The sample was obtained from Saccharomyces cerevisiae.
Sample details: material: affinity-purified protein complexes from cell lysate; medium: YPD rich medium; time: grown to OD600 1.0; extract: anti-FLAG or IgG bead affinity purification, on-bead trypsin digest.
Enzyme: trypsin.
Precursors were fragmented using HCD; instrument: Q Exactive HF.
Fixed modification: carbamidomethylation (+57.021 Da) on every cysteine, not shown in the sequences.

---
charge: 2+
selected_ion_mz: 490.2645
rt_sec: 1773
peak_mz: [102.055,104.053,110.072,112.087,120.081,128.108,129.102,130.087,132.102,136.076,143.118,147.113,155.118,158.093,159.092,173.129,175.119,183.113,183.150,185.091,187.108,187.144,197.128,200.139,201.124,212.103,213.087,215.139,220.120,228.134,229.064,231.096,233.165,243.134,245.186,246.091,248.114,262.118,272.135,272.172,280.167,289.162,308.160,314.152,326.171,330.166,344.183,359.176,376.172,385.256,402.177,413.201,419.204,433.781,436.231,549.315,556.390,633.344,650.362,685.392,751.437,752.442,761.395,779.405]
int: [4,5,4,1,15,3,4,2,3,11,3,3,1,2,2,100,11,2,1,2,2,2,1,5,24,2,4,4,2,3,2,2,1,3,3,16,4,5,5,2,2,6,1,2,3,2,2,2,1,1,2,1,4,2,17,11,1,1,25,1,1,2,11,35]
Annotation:
175.12: y(1)
289.16: y(2)
436.23: y(3)
549.32: y(4)
650.36: y(5)
779.41: y(6)
201.12: b(2)
330.17: b(3)
158.09: y(1)-NH3
272.14: y(2)-NH3
419.20: y(3)-NH3
761.40: y(6)-H2O
183.11: b(2)-H2O
413.20: b(4)-H2O
173.13: a(2)
187.14: int(TL-CO)
197.13: int(TL-H2O)
213.09: int(ET-H2O)
215.14: int(TL)
231.10: int(ET)
243.13: int(LE)
262.12: int(FN)
326.17: int(LET-H2O)
344.18: int(LET)
102.06: immonium E
112.09: immonium R-NH3
120.08: immonium F
First choice: SLETLFNR
Estimated confidence: 99%
PTMs: none
Monoisotopic mass: 978.5134 Da
Precursor error: +1.0 ppm
Bonds covered: 6 of 7
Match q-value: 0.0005
Protein match: Fatty acid synthase subunit alpha (FAS2, P19097)
Location: 845-852